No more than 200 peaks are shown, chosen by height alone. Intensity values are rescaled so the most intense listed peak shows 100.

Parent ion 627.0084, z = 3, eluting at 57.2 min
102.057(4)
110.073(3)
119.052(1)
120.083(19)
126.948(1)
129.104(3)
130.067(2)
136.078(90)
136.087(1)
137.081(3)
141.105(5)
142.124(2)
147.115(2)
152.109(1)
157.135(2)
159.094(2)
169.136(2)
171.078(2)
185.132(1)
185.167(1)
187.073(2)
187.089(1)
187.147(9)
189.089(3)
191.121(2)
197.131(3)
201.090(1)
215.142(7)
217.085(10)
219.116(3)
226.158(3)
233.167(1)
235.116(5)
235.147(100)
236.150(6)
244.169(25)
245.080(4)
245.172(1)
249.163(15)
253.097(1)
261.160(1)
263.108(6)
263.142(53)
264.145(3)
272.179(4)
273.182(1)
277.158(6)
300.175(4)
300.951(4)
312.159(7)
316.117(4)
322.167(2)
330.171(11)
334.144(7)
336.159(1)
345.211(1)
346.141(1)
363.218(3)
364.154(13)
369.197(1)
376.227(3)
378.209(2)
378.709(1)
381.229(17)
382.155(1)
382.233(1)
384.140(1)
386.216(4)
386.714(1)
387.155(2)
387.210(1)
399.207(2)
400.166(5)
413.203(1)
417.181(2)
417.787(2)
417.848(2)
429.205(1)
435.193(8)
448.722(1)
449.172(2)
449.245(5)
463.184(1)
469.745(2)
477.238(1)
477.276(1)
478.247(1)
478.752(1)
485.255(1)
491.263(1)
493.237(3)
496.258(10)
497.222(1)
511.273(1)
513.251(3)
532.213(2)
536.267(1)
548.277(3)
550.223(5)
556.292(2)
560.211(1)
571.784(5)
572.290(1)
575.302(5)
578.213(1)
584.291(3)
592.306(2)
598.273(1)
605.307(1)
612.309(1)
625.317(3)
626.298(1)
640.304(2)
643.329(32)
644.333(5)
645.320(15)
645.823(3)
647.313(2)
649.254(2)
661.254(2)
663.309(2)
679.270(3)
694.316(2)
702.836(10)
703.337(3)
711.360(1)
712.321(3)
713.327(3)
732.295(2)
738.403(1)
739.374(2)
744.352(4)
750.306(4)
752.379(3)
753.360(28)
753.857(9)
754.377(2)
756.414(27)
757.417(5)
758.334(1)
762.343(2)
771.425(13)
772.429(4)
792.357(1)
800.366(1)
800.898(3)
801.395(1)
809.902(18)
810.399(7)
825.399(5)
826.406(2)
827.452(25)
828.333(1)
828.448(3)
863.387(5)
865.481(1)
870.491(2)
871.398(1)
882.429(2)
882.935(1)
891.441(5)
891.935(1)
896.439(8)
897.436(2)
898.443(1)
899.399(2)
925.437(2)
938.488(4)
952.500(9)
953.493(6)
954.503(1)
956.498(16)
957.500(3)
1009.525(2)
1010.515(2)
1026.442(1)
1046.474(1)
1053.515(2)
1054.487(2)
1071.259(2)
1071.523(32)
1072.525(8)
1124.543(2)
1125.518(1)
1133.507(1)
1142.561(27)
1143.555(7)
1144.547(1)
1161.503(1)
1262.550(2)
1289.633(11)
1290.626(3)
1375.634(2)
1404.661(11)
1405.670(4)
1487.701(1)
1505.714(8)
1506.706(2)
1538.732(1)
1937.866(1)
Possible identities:
#1 DMHITNIAIVPVWQNK 0.90
Modifications: none
Chemical formula: C85H135N23O23S
Error: +11.3 ppm
Intensity explained: 7%
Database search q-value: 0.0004
Measured neutral mass: 1878.003 Da
Order not fixed by the main ion series: D1-H3, P11-V12, W13-Q14
Fragment assignments:
* 110.07 = imm. H
* 129.10 = y1-H2O
* 147.12 = y1
* 159.09 = imm. W
* 261.16 = y2
* 384.14 = b3
* 386.22 = y6^2
* 413.20 = b7^2
* 448.72 = b8^2
* 496.26 = b9-H2O^2
* 497.22 = b4
* 575.30 = y4
* 598.27 = b5
* 712.32 = b6
* 771.43 = y6
* 772.43 = y6+i
* 825.40 = b7
* 826.41 = b7+i
* 870.49 = y7
* 896.44 = b8
* 897.44 = b8+i
* 898.44 = b8+2i
* 1009.53 = b9
Another precursor seems to contribute: VYITDFADEALFDHPK, 3+, precursor 627.65. Ions: y2 244.17, b2 263.14, b3 376.23, y3 381.23, b4 477.28, b5 592.31, y5 643.33, b6 739.37, y6 756.41, y7 827.45, b8 925.44, y8 956.50, b9 1054.49, y9 1071.52, b10 1125.52, y10 1142.56, y11 1289.63, y12 1404.66, y13 1505.71

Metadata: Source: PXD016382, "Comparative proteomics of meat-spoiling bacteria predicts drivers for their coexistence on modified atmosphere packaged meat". The sample: material: bacterial cells; medium: meat simulation medium; time: exponential growth phase. The protease here was trypsin. Measured on Q Exactive HF-X (HCD).